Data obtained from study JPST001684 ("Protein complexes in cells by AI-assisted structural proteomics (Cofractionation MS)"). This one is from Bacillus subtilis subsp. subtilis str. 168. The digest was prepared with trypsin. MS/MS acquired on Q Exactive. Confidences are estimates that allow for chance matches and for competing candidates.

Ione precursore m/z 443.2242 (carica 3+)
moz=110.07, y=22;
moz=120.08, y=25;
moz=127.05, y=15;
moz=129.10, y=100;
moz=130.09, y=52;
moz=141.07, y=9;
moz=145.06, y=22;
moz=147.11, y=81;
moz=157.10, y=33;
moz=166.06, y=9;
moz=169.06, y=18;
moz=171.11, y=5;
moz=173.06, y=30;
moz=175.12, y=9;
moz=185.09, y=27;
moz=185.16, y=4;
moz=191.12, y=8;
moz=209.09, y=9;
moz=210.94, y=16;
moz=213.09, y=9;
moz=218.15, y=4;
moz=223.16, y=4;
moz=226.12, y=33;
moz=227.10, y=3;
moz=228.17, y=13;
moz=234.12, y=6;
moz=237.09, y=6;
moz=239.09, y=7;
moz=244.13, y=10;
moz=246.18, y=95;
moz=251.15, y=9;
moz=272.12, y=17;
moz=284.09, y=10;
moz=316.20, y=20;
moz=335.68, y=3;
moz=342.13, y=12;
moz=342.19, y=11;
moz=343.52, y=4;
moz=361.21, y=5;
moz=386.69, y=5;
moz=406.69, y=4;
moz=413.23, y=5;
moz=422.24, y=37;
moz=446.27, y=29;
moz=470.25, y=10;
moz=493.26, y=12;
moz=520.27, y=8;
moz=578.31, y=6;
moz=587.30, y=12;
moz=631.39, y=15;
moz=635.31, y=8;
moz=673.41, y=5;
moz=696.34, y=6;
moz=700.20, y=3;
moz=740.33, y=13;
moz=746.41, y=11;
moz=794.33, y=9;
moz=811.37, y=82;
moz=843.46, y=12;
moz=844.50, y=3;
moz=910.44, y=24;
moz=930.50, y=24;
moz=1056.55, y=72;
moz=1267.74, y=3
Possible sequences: {"DGVANRQPEDVK": "99%"}
Chemical formula: C54H90N18O21 | Theoretical neutral mass: 1326.6528 Da | Precursor mass error: -1.5 ppm | Explained intensity: 48% | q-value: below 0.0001 | From protein: NAD-dependent malic enzyme 2 (maeA, P45868) | Location: 553-564
Ions assigned: y(1) 147.11; y(2) 246.18; y(3) 361.21; y(5) 587.30; y(8)^2 493.26; y(9) 1056.55; y(10)^2 578.31; b(2) 173.06; b(3) 272.12; y(1)-H2O 129.10; y(1)-NH3 130.09; y(2)-H2O 228.17; y(9)-NH3^2 520.27; a(2) 145.06; a(3) 244.13; PED internal 342.13; ANR internal 342.19; ANRQ internal 470.25